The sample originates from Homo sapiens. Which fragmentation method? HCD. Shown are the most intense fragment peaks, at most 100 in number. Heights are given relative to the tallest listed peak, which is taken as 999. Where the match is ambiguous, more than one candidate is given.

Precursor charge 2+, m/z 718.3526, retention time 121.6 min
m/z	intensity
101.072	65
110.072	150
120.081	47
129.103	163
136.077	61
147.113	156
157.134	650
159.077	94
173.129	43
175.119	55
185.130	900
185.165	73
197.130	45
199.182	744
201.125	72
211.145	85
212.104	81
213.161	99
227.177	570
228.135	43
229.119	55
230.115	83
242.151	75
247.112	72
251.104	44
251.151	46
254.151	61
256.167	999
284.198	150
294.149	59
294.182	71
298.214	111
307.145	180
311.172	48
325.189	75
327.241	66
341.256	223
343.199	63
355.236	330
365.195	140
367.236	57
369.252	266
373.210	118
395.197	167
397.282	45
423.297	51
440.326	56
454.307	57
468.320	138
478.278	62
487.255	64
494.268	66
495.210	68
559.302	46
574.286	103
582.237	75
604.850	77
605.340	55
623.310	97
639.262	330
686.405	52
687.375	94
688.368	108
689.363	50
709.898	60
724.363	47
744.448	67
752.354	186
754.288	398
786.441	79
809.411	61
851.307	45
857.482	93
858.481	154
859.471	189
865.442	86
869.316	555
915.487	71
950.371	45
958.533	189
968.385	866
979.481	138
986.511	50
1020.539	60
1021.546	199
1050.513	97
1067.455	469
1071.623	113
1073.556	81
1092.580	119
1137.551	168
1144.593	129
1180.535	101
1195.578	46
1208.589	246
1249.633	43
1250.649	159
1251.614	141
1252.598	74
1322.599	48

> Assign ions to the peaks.
y1 +K 147.113, y2 +C(cam) 307.145, y4 +GM 495.210, y5 +S 582.237, y6 +G 639.262, y7 +N(deam) 754.288, y8 +D 869.316, y9 +V 968.385, y10 +V 1067.455, y11 +L 1180.535, b2 +IA 185.130, b3 +A 256.167, b4 +L 369.252, b5 +V 468.320, y1-H2O 129.103, y8-H2O 851.307, y9-H2O 950.371, a2 157.134, a4 341.256, a5 440.326, int(LV-CO) 185.165, int(LV) 213.161, int(ALV) 284.198, int(AALV) 355.236

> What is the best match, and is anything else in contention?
{"IAALVVDN(deam)GSGMC(cam)K": "99%"}

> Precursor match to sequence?
Referenced to the computed m/z of 718.3496, the error is +4.1 ppm.